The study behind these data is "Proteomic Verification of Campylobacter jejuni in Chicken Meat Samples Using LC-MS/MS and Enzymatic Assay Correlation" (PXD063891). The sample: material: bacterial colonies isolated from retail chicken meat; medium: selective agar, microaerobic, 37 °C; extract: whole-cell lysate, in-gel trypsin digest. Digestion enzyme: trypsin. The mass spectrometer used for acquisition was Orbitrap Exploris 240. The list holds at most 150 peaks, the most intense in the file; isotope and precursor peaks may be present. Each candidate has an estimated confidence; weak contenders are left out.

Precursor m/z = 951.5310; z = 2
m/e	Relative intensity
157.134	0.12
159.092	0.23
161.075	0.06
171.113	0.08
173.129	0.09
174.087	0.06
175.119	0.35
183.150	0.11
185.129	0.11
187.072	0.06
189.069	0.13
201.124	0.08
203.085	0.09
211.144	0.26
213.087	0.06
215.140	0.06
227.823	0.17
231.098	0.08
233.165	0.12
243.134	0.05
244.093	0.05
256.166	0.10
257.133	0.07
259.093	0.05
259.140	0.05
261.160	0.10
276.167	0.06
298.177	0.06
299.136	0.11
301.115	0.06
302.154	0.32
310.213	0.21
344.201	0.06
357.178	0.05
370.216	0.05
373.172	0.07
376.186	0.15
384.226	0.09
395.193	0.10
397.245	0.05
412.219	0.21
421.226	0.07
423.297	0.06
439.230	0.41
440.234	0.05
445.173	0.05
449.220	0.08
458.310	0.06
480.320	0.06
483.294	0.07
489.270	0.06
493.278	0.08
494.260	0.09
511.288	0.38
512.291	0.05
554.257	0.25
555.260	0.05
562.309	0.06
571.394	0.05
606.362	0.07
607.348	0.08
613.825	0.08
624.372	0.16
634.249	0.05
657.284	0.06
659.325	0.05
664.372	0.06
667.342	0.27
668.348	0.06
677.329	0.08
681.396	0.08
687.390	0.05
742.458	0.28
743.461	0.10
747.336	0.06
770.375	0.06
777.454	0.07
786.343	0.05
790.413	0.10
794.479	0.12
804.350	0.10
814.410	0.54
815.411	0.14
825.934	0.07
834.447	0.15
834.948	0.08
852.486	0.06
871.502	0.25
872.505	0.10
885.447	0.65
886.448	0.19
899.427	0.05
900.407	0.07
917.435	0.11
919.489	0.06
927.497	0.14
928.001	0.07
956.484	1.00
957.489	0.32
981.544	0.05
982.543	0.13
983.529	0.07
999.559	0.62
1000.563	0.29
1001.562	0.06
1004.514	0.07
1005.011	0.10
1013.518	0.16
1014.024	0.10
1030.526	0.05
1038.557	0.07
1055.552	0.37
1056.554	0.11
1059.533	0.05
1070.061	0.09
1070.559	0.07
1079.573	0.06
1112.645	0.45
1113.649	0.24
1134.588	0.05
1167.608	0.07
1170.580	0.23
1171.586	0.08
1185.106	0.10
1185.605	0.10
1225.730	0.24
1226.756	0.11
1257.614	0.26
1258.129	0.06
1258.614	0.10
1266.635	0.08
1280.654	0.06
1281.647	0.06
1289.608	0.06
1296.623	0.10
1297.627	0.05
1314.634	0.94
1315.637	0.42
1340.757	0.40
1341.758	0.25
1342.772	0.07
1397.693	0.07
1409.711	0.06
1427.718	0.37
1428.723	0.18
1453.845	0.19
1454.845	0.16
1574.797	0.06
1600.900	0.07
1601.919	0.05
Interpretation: GMLFLDLIQEGNLGLIR - high, 99%
Mods: none; Theoretical neutral mass: 1901.0445 Da; Intensity explained: 35%; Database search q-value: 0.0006; Precursor neutral mass: 1901.047 Da; Order taken from the database: G1-M2, G11-N12, G14-I16
Identified fragments:
161.075 a2
175.119 y1
189.069 b2
301.115 internal EGN
302.154 b3
376.186 internal FLD
421.226 a4
449.220 b4
458.310 y4
489.270 internal LFLD
562.309 b5
571.394 y5
659.325 b6-H2O
677.329 b6
742.458 y7
743.461 y7 13C
790.413 b7
871.502 y8
872.505 y8 13C
981.544 y9-H2O
999.559 y9
1000.563 y9 13C
1001.562 y9 13C2
1112.645 y10
1113.649 y10 13C
1225.730 y11
1314.634 b12-NH3
1315.637 b12-NH3 13C
1340.757 y12
1341.758 y12 13C
1342.772 y12 13C2
1427.718 b13-NH3
1428.723 b13-NH3 13C
1453.845 y13
1454.845 y13 13C
1600.900 y14